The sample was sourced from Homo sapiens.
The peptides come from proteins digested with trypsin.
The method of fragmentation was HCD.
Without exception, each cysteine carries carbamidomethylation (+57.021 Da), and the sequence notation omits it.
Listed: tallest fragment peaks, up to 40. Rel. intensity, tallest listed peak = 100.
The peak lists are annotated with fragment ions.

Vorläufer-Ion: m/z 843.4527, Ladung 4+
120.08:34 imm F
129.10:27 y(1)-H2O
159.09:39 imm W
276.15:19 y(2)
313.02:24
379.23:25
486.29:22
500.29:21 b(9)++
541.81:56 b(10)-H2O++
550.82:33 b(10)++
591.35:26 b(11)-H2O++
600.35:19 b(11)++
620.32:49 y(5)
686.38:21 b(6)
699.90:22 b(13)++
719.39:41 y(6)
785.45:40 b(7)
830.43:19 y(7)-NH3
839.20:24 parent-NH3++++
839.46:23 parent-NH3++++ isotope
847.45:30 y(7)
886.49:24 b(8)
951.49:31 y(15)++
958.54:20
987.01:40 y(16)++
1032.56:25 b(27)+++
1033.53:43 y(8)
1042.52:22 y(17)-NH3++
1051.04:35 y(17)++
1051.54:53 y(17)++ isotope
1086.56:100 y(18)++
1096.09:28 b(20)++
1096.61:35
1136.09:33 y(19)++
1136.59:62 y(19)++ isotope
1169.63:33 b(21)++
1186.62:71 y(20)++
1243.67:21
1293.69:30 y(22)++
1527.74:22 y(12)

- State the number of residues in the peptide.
  Residue count: 29.

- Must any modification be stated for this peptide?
  No.

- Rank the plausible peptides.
  RKMAQAVTLTVAQAFKVAFEFWQVSKEEK
Probability correct: 99%
Not ruled out: none

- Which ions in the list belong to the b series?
  b6, b7, b8, b9, b10, b11, b13, b20, b21 and b27.

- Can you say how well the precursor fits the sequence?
  Theoretical m/z 843.4550; mass error -2.7 ppm.

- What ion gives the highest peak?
  m/z 1086.56 is labelled y(18)++, which refers to the last 18 residues (AQAFKVAFEFWQVSKEEK), charge 2+.